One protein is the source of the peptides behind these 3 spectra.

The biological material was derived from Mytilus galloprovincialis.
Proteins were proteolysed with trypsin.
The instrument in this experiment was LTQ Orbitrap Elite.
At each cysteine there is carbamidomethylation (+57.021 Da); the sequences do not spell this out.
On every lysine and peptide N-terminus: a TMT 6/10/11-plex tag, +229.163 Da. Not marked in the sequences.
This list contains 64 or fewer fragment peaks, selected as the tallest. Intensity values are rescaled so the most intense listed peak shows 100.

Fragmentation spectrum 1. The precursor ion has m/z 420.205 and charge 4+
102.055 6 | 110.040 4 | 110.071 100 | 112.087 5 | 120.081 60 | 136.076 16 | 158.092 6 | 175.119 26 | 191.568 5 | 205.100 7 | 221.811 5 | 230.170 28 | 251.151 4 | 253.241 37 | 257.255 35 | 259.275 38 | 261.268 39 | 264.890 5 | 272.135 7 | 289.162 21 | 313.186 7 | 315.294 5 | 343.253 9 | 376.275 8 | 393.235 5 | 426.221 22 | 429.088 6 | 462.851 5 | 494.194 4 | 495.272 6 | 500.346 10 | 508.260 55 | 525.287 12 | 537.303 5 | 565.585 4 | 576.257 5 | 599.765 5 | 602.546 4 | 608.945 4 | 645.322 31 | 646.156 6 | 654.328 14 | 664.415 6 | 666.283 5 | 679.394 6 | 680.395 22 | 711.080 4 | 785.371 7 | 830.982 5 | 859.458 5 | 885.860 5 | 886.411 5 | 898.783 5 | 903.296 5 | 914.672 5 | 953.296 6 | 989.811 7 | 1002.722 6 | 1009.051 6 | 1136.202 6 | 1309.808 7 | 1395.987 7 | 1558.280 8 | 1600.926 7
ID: YDHFTMEVHNR
Probability: 99%
Lower-ranked matches: none in contention
Fragment assignments:
102.055 E immonium
110.071 H immonium
112.087 R-NH3 immonium
120.081 F immonium
136.076 Y immonium
158.092 y(1)-NH3
175.119 y(1)
205.100 y(3)-NH3(2+)
230.170 tag ion
272.135 y(2)-NH3
289.162 y(2)
393.235 b(1)
426.221 y(3)
508.260 b(2)
525.287 y(4)
645.322 b(3)
654.328 y(5)
785.371 y(6)
886.411 y(7)

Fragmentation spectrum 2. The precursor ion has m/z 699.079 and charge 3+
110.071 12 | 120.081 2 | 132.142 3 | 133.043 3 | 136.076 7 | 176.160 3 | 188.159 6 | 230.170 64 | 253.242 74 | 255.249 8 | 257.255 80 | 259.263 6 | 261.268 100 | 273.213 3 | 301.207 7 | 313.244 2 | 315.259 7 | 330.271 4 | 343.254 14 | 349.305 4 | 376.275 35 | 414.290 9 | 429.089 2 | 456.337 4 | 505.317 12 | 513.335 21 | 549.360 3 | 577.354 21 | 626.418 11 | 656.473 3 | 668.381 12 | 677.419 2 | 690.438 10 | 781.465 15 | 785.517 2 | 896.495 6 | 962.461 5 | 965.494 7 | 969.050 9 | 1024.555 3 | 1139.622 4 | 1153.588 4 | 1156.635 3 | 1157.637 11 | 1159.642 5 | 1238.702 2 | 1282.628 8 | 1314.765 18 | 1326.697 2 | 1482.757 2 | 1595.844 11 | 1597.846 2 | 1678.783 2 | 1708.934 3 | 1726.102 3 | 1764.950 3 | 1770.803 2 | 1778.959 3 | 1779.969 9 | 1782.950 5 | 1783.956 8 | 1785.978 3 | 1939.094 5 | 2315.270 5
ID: ILKEEQDLYEK
Probability: 99%
Lower-ranked matches: none in contention
Fragment assignments:
136.076 Y immonium
230.170 tag ion
315.259 a(1)
343.254 b(1)
376.275 y(1)
456.337 b(2)
505.317 y(2)
668.381 y(3)
781.465 y(4)
896.495 y(5)
1024.555 y(6)
1153.588 y(7)
1282.628 y(8)
1314.765 b(7)
Probable co-eluting peptide: ALYICDGSKEESDEIIHK, 4+, precursor 699.38. Ions: b(2) 414.290, y(2) 513.335, b(3) 577.354, y(3) 626.418, b(4) 690.438, b(6) 965.494, b(10) 1595.844

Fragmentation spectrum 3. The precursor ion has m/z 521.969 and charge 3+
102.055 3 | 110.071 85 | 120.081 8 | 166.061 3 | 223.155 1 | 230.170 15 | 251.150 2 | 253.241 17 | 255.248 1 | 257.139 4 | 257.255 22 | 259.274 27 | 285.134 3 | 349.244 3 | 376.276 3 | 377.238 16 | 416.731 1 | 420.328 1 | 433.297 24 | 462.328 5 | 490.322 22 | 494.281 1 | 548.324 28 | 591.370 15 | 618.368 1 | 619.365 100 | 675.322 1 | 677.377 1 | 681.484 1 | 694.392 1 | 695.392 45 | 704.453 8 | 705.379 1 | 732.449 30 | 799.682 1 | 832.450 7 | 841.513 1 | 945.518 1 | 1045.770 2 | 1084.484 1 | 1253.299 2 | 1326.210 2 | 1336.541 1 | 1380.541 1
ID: FIEIHFDGK
Probability: 99%
Lower-ranked matches: none in contention
Fragment assignments:
102.055 E immonium
110.071 H immonium
120.081 F immonium
223.155 internal IH-CO
230.170 tag ion
251.150 internal IH
257.139 internal HF-CO
285.134 internal HF
349.244 a(1)
376.276 y(1)
377.238 b(1)
416.731 y(5)(2+)
433.297 y(2)
462.328 a(2)
490.322 b(2)
548.324 y(3)
591.370 a(3)
619.365 b(3)
677.377 y(4)-H2O
695.392 y(4)
704.453 a(4)
732.449 b(4)
832.450 y(5)

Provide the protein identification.
Myosin VI (MGAL_10B023042, A0A8B6H0Z6).

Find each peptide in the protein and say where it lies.
FIEIHFDGK (210-218), ILKEEQDLYEK (490-500), YDHFTMEVHNR (542-552).

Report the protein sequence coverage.
In residues: 31 of 1258, or 2%.